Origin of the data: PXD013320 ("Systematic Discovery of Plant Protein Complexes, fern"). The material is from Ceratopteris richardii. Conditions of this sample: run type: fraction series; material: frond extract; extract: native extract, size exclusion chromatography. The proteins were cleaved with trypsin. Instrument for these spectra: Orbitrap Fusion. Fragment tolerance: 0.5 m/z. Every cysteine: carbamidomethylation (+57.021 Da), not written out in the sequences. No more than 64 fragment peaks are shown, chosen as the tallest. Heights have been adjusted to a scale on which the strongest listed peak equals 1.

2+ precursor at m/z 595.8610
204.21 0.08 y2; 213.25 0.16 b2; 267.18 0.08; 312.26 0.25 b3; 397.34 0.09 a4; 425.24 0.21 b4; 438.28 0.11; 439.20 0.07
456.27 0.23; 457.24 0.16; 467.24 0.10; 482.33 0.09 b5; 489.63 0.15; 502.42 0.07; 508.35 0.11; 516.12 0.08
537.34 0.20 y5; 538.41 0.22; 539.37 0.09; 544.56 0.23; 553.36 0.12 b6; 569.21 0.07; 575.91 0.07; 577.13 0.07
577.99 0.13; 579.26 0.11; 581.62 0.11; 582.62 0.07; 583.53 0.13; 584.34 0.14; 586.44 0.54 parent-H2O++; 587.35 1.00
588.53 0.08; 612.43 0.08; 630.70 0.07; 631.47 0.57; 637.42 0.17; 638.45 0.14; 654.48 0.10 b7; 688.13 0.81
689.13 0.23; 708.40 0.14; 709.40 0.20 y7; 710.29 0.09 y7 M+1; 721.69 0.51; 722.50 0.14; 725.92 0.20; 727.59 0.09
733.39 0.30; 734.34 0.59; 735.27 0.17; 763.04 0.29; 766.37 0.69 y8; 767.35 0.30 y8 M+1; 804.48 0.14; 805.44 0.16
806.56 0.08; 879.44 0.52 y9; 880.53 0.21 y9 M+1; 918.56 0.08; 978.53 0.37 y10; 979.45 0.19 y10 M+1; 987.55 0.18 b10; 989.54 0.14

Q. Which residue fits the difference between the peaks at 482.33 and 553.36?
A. Subtraction gives 71.03, which matches the residue mass of alanine (A) (71.04).

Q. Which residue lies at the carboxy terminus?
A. Lysine, written K.

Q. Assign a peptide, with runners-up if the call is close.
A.
1) VLVIGATGYIGK - 99%